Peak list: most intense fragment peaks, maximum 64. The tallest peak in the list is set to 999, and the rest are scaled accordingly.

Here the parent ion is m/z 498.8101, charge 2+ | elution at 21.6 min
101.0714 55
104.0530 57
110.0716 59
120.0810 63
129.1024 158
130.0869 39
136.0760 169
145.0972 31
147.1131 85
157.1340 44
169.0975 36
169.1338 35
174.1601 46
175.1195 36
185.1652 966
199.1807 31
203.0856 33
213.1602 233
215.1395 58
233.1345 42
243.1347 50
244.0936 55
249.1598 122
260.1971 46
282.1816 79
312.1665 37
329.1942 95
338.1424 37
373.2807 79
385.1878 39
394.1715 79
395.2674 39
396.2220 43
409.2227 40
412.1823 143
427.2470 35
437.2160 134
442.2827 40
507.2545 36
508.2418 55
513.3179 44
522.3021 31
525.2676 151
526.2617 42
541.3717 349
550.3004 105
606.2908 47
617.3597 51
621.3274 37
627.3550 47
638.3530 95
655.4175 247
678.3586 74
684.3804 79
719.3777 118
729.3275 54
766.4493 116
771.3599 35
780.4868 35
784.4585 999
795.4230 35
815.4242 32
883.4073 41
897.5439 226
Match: VIENPALLK
Assignment confidence: 99%
Modified residues: none
Formula: C46H81N11O13
Monoisotopic mass: 995.6015 Da
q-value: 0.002
Organism: Methanococcus maripaludis
Neutral mass: 995.606 Da
Specificity: one end was not made by the enzyme
Residues whose order the peaks leave open: P5-A6
Fragment annotation: 147.1131 [y1]; 260.1971 [y2]; 373.2807 [y3]; 541.3717 [y5]; 655.4175 [y6]; 784.4585 [y7]; 897.5439 [y8]; 213.1602 [b2]; 129.1024 [y1-H2O]; 130.0869 [y1-NH3]; 766.4493 [y7-H2O]; 185.1652 [a2]; 169.0975 [internal PA]; 215.1395 [internal IE-CO]; 243.1347 [internal IE]; 244.0936 [internal EN]; 282.1816 [internal PAL]; 395.2674 [internal PALL]; 396.2220 [internal NPAL]; 412.1823 [internal ENPA]

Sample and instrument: Organisms in this study: Nitratidesulfovibrio vulgaris str. Hildenborough and Methanococcus maripaludis S2. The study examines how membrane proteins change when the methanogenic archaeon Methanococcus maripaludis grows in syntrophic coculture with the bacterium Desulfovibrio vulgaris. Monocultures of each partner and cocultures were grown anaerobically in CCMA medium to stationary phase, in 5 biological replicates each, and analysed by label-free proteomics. Experimental condition: treatment: monoculture; material: whole cells; medium: CCMA medium, anaerobic, 37 °C; time: stationary phase. Proteolytic enzyme: trypsin. Instrument used: Orbitrap Exploris 480. Fragmentation used: HCD.